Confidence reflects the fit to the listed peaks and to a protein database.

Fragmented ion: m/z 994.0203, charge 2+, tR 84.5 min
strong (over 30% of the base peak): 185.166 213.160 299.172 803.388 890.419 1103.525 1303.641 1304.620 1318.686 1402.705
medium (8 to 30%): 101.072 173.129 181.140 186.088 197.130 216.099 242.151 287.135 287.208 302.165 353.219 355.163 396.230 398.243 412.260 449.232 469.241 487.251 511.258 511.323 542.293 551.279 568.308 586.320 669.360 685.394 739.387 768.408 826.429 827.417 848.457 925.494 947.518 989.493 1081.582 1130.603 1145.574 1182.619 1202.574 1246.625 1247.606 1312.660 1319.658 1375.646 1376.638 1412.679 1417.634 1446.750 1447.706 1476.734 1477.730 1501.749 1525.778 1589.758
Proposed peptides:
1) VLGQLTETGVVSPEQFM(ox)K(+8) (confidence 0.99)
Calculated monoisotopic mass: 1986.0223 Da; Precursor error: +1.9 ppm; Intensity explained: 43%; Bonds covered: 11 of 17; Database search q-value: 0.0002; Organism: Homo sapiens; Measured neutral mass: 1986.026 Da
Assignments: 101.07 (immonium Q) | 185.17 (a(2)+) | 213.16 (b(2)+) | 299.17 (int. LGQ) | 302.17 (y(2)+) | 355.16 (int. PEQ) | 398.24 (b(4)+) | 412.26 (int. LGQL) | 449.23 (y(3)+) | 511.32 (b(5)+) | 739.39 (y(6)-CH4SO+) | 803.39 (y(6)+) | 890.42 (y(7)+) | 925.49 (y(8)-CH4SO+) | 989.49 (y(8)+) | 1081.58 (y(10)-CH4SO+) | 1145.57 (y(10)+) | 1246.63 (y(11)+) | 1375.65 (y(12)+) | 1376.64 (y(12)+ isotope) | 1476.73 (y(13)+) | 1477.73 (y(13)+ isotope)

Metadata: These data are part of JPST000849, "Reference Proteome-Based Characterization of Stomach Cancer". The sample derives from Homo sapiens. Recorded for this sample: strain: SNU-16; material: cells; health: stomach cancer; fraction: fraction 6. Enzyme: trypsin. Fragment spectra were generated by HCD and measured on Q Exactive.